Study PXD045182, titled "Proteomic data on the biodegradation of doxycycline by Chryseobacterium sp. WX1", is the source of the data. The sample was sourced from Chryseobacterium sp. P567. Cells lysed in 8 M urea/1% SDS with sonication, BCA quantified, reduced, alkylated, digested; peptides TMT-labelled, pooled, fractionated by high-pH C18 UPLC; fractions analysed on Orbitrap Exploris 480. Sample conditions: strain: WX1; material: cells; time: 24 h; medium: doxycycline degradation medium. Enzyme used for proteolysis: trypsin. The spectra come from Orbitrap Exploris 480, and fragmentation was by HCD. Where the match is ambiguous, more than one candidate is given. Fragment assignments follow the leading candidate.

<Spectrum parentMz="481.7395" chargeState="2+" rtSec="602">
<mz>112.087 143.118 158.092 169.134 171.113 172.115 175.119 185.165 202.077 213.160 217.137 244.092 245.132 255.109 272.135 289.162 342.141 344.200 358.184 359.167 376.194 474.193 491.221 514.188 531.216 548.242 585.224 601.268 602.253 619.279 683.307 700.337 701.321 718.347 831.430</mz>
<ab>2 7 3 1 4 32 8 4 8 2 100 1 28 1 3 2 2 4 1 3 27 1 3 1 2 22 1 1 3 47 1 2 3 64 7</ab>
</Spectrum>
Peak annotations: [(175.12, "y1 +R"), (289.16, "y2 +N"), (376.19, "y3 +S"), (491.22, "y4 +D"), (548.24, "y5 +G"), (619.28, "y6 +A"), (718.35, "y7 +V"), (831.43, "y8 +I"), (245.13, "b2 +MI"), (344.20, "b3 +V"), (158.09, "y1-NH3"), (272.14, "y2-NH3"), (358.18, "y3-H2O"), (359.17, "y3-NH3"), (474.19, "y4-NH3"), (531.22, "y5-NH3"), (601.27, "y6-H2O"), (602.25, "y6-NH3"), (700.34, "y7-H2O"), (701.32, "y7-NH3"), (217.14, "a2"), (143.12, "internal VA-CO"), (171.11, "internal VA"), (185.17, "internal IV-CO"), (213.16, "internal IV"), (244.09, "internal AGD"), (112.09, "imm. R-NH3")]
Candidates:
1) MIVAGDSNR (prob. 0.99)
PTMs: none
Monoisotopic mass: 961.4651 Da
Precursor error: -0.7 ppm
Share of listed intensity explained: 88%
Backbone bonds with an ion: 8 of 8
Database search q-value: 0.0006
Precursor neutral mass: 961.464 Da